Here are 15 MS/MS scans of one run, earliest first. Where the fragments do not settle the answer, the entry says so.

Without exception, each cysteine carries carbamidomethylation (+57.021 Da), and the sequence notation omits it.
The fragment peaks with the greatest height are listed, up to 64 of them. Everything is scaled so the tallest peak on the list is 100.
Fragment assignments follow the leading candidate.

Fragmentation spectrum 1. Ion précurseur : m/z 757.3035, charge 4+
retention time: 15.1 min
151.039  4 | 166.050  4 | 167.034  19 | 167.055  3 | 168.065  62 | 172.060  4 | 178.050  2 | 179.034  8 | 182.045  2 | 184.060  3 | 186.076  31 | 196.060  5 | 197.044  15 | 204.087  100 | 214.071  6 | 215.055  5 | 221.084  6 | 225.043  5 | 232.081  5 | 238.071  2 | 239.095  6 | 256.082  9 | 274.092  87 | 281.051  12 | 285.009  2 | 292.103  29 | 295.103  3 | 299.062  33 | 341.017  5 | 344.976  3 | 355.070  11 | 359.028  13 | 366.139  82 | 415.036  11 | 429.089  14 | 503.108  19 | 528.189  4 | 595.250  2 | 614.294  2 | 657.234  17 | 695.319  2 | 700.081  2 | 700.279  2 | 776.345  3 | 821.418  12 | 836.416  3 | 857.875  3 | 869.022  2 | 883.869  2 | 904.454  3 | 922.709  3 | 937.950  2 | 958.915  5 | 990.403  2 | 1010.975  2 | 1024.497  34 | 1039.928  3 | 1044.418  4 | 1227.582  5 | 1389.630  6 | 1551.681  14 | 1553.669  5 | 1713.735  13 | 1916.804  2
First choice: unassigned
Neutral mass: 3025.185 Da

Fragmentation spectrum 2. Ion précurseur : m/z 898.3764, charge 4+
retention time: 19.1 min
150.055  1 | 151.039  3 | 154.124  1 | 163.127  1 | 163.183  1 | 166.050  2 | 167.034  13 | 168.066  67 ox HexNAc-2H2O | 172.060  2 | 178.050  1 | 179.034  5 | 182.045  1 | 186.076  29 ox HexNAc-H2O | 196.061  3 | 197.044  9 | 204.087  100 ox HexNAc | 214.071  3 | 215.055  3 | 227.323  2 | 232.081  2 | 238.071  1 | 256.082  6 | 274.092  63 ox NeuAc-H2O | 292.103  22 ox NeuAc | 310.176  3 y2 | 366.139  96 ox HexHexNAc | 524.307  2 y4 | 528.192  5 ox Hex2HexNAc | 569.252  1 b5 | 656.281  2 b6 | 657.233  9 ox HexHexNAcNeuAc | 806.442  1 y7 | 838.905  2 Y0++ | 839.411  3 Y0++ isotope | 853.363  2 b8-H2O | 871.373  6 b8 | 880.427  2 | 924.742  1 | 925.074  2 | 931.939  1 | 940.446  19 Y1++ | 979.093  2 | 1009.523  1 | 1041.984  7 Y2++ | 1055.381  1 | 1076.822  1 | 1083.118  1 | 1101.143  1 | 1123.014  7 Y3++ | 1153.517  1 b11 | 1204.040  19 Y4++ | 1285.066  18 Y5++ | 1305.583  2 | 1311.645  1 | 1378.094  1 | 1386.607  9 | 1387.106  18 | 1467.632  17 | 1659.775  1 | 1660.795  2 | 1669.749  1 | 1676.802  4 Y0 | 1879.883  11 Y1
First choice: VTACHSSQPN(HexNAc4Hex5NeuAc1)ATLYK (90%)
Modified residues: an N-glycan of composition HexNAc4Hex5NeuAc1 on N10; Backbone bonds with an ion: 5 of 14; Neutral mass: 3589.476 Da

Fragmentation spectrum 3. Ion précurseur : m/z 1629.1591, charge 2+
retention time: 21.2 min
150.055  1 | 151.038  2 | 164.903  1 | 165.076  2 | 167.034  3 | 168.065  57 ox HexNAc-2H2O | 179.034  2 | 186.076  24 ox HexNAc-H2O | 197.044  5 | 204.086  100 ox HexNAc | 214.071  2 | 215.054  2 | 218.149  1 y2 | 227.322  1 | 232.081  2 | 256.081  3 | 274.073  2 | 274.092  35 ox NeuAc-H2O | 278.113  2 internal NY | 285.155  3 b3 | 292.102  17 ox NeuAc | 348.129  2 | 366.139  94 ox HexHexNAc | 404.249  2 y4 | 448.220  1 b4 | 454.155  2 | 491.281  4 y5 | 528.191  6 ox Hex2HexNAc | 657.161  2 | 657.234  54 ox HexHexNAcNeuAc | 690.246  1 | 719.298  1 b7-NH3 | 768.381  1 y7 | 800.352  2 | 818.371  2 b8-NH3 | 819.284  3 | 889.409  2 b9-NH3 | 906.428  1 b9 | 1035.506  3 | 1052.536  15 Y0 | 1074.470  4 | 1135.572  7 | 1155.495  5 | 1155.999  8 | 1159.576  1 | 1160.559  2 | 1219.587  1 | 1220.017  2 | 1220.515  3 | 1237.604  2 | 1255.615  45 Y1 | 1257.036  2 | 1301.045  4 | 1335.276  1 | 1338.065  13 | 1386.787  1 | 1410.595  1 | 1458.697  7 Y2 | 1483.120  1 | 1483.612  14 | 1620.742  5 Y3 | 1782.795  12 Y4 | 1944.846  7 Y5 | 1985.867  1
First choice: GINYN(HexNAc4Hex5NeuAc2)SSVAK (90%)
Modified residues: an N-glycan of composition HexNAc4Hex5NeuAc2 on N5; Backbone bonds with an ion: 6 of 9; Neutral mass: 3256.304 Da

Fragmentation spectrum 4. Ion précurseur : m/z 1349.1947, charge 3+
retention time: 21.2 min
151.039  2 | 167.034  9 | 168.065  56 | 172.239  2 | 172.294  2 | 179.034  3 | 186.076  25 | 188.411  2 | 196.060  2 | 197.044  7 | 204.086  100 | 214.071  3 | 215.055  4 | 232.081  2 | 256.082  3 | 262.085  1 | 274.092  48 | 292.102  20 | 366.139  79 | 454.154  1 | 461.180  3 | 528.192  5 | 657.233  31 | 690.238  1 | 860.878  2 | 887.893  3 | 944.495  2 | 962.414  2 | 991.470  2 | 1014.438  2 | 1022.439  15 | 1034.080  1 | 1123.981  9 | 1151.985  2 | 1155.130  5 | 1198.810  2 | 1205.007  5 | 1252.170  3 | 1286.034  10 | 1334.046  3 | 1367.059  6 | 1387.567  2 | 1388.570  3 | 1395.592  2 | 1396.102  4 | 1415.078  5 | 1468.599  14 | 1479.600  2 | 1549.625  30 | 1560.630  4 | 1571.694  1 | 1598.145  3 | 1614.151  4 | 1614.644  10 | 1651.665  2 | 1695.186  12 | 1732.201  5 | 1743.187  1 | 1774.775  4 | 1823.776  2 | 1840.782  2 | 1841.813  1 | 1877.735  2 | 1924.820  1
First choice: unknown
Neutral mass: 4044.562 Da

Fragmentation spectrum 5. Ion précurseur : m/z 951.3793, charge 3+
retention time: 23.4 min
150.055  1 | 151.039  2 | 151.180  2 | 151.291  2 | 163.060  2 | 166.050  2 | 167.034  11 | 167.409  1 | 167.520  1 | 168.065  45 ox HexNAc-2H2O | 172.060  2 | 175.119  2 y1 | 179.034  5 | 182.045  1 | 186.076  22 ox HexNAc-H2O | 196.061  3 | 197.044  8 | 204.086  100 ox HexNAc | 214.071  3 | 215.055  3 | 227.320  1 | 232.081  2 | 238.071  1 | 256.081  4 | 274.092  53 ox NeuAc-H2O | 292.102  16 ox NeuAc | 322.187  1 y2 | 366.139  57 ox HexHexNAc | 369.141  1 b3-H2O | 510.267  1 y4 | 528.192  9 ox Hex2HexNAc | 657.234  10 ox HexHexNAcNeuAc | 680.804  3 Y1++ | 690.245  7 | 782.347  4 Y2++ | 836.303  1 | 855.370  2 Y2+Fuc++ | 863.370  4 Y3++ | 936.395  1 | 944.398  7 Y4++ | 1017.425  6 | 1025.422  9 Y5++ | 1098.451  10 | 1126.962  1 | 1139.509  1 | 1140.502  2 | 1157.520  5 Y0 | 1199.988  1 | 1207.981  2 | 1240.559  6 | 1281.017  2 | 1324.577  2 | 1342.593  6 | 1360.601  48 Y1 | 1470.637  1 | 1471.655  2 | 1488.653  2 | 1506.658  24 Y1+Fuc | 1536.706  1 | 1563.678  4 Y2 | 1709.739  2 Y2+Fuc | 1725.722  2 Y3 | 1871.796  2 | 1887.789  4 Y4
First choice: EEQFN(HexNAc3Hex4Fuc1NeuAc1)STFR (90%)
Modified residues: an N-glycan of composition HexNAc3Hex4Fuc1NeuAc1 on N5; Backbone bonds with an ion: 3 of 8; Neutral mass: 2851.116 Da

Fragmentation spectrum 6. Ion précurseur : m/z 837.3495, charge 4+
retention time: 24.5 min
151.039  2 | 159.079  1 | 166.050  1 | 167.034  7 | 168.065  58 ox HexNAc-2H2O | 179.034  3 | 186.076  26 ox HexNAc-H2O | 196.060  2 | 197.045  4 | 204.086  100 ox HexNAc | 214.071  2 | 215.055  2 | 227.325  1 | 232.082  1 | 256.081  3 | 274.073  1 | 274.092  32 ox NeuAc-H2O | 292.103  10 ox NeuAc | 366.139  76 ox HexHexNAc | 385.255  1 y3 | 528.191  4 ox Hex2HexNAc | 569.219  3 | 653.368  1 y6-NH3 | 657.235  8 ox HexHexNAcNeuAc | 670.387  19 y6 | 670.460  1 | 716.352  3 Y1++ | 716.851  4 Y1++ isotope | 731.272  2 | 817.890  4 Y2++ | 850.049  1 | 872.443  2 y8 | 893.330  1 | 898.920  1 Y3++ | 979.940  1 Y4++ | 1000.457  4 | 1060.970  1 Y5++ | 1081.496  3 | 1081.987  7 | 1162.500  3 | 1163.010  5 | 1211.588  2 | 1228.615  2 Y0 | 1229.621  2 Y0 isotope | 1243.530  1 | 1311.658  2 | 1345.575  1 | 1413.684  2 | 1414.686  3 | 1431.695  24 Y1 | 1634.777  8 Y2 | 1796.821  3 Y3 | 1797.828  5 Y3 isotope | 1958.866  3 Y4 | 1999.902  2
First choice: EN(HexNAc5Hex5NeuAc1)ISDPTSPLR selected as M+1 (90%)
Modified residues: an N-glycan of composition HexNAc5Hex5NeuAc1 on N2; Backbone bonds with an ion: 3 of 10; Neutral mass: 3345.369 Da (M+1 peak)

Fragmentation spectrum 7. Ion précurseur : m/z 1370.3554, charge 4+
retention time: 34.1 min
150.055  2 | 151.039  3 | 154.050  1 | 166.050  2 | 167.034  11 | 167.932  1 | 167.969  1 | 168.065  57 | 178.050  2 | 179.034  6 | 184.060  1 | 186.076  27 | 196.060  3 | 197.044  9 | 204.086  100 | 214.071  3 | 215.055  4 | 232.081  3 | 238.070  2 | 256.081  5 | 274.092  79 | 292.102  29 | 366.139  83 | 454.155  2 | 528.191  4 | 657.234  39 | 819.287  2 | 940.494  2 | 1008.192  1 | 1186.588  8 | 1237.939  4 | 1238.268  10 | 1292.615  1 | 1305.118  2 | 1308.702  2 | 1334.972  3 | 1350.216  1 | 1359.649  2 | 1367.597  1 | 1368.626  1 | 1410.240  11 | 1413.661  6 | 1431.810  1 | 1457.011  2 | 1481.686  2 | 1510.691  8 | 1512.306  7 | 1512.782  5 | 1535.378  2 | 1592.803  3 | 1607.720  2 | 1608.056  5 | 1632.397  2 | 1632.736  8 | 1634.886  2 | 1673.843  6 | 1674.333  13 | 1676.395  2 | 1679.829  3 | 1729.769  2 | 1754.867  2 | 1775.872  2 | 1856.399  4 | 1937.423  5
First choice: no reliable match
Neutral mass: 5477.392 Da

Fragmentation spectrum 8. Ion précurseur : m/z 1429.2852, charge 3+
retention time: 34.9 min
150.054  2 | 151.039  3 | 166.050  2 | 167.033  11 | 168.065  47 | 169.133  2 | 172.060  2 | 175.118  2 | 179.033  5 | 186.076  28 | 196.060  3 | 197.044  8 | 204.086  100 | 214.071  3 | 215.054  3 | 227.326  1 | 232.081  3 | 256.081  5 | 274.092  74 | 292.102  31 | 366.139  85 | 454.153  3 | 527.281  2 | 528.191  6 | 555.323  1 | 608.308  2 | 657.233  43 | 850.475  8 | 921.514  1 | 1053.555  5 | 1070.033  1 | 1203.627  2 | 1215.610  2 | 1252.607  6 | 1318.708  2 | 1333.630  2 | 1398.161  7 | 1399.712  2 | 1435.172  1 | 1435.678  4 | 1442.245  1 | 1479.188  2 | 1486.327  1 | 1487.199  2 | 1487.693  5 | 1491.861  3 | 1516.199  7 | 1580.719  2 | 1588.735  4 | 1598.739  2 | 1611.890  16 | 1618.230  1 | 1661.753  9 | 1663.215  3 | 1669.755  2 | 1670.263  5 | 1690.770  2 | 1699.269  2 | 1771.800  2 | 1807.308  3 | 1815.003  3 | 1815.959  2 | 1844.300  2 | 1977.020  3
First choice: unknown
Neutral mass: 4284.834 Da

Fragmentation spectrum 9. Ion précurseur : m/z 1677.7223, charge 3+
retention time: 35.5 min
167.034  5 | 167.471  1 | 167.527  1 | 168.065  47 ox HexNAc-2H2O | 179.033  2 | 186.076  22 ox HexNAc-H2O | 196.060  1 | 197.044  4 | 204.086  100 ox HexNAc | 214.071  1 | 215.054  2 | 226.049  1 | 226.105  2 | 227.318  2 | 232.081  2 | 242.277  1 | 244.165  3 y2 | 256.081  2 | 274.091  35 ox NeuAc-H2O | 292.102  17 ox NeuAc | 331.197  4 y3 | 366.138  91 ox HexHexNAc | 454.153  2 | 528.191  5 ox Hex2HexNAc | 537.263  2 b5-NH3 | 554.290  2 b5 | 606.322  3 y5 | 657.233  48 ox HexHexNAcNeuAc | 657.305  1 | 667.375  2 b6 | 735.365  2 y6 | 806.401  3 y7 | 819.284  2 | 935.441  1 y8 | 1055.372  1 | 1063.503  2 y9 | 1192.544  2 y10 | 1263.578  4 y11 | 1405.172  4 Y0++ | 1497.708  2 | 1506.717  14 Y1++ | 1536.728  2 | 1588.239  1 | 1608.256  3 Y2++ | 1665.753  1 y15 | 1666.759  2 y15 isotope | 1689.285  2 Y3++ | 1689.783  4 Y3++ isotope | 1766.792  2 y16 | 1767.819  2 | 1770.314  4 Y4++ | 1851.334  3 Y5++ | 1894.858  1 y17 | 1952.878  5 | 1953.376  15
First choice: LPTQNITFQTESSVAEQEAEFQSPK carrying about 2222 Da of N-glycan of unsettled composition (90%)
Neutral mass: 5030.145 Da

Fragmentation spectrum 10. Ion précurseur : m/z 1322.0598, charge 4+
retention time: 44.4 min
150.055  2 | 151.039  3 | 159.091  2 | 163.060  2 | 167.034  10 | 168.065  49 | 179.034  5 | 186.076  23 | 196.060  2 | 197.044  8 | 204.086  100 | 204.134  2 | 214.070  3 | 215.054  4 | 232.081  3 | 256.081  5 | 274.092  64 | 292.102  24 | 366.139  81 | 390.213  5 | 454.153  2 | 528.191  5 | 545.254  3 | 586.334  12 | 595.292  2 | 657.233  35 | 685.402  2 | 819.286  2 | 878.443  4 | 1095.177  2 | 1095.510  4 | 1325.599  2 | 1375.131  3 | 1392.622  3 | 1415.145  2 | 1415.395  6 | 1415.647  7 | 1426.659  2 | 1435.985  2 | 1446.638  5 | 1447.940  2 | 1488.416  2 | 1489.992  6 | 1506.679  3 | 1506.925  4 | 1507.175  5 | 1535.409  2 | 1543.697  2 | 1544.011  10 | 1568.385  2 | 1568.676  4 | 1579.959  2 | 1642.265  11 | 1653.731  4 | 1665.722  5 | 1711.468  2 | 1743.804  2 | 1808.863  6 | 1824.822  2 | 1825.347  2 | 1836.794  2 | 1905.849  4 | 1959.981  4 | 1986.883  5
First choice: no reliable match
Neutral mass: 5284.210 Da

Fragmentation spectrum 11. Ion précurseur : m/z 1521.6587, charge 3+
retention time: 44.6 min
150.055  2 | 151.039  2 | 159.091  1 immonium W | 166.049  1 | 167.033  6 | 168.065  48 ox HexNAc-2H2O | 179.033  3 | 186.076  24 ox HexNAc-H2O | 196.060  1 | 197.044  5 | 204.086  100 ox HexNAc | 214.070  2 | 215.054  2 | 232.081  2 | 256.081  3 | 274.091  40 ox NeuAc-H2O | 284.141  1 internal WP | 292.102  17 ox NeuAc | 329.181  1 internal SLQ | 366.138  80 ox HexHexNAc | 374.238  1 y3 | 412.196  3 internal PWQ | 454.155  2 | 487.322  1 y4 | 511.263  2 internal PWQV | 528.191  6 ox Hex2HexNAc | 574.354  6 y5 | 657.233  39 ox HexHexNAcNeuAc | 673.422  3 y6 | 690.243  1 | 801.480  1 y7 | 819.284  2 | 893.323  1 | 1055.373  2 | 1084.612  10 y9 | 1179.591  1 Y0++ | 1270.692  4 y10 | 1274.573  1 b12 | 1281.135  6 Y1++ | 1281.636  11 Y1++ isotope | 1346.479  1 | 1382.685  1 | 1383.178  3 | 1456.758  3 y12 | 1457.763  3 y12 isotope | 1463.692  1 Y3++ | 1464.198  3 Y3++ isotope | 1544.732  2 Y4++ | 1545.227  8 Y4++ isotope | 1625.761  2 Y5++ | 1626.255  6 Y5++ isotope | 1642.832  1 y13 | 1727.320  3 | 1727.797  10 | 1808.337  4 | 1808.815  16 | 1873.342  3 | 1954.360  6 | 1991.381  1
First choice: IVGGTN(HexNAc4Hex5NeuAc2)SSWGEWPWQVSLQVK (90%)
Modified residues: an N-glycan of composition HexNAc4Hex5NeuAc2 on N6; Backbone bonds with an ion: 9 of 20; Neutral mass: 4561.954 Da

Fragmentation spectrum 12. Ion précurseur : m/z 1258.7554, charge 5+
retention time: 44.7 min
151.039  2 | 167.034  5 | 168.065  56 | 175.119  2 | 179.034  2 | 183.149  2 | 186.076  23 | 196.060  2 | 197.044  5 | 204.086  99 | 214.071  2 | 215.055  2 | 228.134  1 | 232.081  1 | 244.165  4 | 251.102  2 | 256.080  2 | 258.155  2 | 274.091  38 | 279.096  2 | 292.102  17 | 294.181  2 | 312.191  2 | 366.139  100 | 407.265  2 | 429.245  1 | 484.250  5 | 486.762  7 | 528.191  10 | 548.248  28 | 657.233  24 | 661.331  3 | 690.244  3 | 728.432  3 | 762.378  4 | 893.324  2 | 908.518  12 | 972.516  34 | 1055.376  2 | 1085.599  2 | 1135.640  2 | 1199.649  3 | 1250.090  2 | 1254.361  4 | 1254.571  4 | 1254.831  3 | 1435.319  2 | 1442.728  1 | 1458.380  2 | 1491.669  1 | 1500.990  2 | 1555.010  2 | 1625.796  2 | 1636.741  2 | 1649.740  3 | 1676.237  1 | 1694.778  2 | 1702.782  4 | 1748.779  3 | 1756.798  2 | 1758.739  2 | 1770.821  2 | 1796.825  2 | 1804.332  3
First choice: none found
Neutral mass: 6288.741 Da

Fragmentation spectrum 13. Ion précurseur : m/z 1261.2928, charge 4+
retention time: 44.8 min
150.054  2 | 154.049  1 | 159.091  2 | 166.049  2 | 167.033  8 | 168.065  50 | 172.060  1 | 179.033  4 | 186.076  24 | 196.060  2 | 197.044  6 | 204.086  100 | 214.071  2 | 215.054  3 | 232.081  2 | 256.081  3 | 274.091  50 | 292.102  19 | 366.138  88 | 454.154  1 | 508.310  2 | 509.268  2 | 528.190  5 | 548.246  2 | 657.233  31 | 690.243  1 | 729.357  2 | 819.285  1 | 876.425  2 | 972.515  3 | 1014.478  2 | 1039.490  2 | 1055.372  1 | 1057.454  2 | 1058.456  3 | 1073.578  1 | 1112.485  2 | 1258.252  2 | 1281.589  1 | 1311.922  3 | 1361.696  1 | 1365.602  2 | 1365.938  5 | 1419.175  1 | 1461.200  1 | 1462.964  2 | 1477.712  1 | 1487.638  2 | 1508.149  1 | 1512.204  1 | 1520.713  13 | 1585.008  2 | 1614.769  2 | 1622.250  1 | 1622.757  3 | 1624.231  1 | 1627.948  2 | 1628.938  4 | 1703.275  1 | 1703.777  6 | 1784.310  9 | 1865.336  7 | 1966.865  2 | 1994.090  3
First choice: not identified
Neutral mass: 5041.142 Da

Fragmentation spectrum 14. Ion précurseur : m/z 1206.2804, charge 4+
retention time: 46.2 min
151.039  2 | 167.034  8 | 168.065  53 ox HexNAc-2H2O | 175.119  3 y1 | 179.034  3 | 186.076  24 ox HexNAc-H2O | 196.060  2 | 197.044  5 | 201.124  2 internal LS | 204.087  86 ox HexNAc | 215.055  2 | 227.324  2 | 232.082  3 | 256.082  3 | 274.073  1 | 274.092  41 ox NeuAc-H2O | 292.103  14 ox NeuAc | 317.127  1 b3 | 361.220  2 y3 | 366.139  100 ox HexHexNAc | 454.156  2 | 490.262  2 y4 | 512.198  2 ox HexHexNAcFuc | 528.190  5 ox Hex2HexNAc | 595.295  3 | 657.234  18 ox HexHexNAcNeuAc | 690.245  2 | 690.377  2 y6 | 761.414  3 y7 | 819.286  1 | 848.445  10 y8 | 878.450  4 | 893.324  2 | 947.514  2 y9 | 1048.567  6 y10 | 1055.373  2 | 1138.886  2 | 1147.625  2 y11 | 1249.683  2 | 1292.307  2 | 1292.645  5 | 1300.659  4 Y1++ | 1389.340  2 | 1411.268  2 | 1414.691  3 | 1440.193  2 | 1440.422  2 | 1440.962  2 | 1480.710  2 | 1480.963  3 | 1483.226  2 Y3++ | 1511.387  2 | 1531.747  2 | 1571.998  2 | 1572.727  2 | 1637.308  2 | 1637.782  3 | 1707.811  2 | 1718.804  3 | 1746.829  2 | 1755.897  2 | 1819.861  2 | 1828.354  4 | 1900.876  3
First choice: GCVLLSYLN(HexNAc5Hex6Fuc1NeuAc1)ETVTVSASLESVR (90%)
Modified residues: an N-glycan of composition HexNAc5Hex6Fuc1NeuAc1 on N9; Backbone bonds with an ion: 10 of 21; Neutral mass: 4821.092 Da

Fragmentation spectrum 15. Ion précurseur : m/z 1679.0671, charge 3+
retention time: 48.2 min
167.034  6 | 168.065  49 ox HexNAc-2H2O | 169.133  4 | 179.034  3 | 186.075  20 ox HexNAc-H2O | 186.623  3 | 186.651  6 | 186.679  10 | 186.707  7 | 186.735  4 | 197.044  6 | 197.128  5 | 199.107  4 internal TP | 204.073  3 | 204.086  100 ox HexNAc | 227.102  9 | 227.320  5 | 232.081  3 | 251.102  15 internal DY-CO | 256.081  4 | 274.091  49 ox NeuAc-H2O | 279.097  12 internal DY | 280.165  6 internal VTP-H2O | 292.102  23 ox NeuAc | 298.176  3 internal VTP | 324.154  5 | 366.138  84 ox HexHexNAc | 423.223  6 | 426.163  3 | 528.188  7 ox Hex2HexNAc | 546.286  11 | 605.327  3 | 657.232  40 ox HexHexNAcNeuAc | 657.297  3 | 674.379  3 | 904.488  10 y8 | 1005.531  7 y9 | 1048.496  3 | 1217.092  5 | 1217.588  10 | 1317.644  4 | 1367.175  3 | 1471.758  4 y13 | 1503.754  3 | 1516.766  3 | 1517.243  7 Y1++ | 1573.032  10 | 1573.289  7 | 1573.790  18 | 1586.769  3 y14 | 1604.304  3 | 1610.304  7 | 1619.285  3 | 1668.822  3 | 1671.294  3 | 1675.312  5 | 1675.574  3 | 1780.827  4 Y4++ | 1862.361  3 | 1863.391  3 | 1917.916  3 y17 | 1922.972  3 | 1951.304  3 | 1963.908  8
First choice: AN(HexNAc4Hex5NeuAc2)LSSQALQMSLDYGFVTPLTSMSIR (90%)
Modified residues: an N-glycan of composition HexNAc4Hex5NeuAc2 on N2; Backbone bonds with an ion: 5 of 25; Neutral mass: 5034.179 Da

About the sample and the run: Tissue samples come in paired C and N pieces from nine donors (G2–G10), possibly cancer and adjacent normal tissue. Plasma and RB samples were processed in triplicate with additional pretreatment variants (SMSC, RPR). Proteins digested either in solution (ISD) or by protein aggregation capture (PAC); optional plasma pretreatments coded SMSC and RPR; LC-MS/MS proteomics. Protein cleavage by trypsin. Fragmentation: HCD.